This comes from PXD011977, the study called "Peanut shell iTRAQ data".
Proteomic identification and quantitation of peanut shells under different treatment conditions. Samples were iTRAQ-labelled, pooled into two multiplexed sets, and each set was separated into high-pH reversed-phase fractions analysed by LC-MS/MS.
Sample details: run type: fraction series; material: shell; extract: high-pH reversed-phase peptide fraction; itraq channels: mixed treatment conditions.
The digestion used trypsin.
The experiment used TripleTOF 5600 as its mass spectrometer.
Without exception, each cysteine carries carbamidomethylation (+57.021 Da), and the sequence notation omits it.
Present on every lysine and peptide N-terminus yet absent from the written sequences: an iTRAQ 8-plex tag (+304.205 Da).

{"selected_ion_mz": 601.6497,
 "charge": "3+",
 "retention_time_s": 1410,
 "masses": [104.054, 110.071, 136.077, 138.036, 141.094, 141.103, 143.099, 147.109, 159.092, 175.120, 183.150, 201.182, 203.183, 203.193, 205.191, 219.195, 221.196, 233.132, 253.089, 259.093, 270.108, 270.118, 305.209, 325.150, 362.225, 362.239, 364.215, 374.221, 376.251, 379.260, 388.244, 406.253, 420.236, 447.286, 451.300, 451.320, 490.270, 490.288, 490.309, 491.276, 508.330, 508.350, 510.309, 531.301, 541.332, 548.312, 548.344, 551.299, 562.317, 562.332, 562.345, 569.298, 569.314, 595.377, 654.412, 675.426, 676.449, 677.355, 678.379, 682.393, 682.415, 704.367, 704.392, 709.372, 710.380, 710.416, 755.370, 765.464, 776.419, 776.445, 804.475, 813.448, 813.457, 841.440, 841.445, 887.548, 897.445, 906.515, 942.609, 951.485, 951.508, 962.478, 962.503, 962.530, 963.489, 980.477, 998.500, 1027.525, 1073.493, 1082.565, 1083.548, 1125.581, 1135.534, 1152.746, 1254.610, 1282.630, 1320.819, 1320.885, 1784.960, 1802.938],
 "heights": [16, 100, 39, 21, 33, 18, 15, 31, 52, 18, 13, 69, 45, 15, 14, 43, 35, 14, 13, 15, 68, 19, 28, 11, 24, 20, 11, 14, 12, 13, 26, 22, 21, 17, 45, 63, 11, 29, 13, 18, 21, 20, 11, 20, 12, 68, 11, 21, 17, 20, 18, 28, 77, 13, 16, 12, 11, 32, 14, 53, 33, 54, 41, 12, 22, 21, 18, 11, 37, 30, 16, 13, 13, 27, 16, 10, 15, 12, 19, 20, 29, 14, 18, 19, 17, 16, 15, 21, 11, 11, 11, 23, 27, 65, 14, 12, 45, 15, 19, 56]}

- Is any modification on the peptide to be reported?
  No.

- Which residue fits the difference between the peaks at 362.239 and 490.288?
  The step is 128.049; glutamine (Q) has residue mass 128.059 and matches it.

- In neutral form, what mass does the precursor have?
  From (m/z − 1.00728) × 3 we get 1801.927 Da.

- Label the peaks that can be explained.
  y1 +R (175.120), y4 +PYL (548.312), y5 +E (677.355), y6 +V (776.419), y7 +W (962.503), b1 +G (362.239), b2 +Q (490.288), b4 +VD (704.392), b5 +H (841.445), b6 +W (1027.525), y4-NH3 (531.301), a5 (813.448), p (1802.938), immonium H (110.071), immonium Y (136.077), immonium W (159.092), intact tag (305.209)

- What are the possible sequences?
  #1 GQVDHWVEPYLR	99%

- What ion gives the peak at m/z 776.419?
  At m/z 776.419 the ion is y6, which denotes the last 6 residues (VEPYLR), charge 1+.

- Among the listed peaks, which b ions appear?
  b1, b2, b4, b5 and b6.